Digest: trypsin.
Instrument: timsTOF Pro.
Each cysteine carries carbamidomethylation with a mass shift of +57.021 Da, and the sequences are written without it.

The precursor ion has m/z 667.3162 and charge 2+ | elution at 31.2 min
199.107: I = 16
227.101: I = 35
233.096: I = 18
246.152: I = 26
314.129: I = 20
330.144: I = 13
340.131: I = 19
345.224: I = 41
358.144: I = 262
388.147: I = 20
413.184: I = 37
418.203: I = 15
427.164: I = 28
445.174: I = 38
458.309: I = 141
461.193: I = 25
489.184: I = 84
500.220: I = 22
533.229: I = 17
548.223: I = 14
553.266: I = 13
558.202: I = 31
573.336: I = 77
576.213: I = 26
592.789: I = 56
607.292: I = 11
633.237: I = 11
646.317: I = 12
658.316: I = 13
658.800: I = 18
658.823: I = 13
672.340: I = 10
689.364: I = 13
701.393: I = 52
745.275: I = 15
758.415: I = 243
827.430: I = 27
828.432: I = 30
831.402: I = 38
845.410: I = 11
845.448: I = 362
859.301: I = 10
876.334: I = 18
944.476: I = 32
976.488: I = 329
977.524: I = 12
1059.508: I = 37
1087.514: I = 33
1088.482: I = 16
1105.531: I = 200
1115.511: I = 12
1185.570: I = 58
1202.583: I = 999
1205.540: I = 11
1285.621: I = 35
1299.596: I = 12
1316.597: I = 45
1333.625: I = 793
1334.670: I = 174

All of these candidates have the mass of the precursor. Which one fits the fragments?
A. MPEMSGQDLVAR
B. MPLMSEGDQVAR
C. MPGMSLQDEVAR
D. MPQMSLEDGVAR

Candidate A. b and y ions matched: 15 for A, 6 for B, 6 for C and 7 for D.

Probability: 99%
Annotation: 345.224: y3, 458.309: y4, 573.336: y5, 701.393: y6, 758.415: y7, 845.448: y8, 976.488: y9, 1105.531: y10, 553.266: y10++, 1202.583: y11, 358.144: b3, 489.184: b4, 576.213: b5, 633.237: b6, 1088.482: b10, 827.430: y8-H2O, 1087.514: y10-H2O, 592.789: y11-H2O++, 340.131: b3-H2O, 558.202: b5-H2O, 859.301: b8-NH3, 330.144: a3, 548.223: a5, 658.316: parent-H2O++, 658.800: parent-NH3++, 1333.625: parent, 199.107: internal-PE-CO, 227.101: internal-PE, 388.147: internal-SGQD, 445.174: internal-PEMS, 658.823: parent-H2O++ M+1